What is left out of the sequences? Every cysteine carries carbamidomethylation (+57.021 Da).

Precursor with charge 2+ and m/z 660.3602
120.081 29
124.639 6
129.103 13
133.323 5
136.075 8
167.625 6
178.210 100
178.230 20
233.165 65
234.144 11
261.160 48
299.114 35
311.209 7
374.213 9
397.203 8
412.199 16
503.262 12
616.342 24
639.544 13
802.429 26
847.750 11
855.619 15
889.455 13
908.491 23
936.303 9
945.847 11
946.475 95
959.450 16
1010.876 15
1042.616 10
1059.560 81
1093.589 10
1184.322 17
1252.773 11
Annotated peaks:
120.081  immonium F
233.165  a2+
261.160  b2+
374.213  y3+
503.262  y4+
616.342  y5+
802.429  y6+
889.455  y7+
946.475  y8+
1059.560  y9+
Sequences that fit:
1. FLLGSWLEQAR, 99%
Formula: C62H94N16O16
Mass error: +1.9 ppm
Backbone bonds with an ion: 7 of 10
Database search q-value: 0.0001
Precursor neutral mass: 1318.706 Da

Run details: The biological source of the sample is Macaca mulatta. Sample details: material: depleted plasma; health: cortical injury of primary motor cortex; time: 14 days after injury (before second infusion). The proteins had been digested by trypsin. How were the spectra acquired? On Orbitrap Fusion Lumos, using HCD.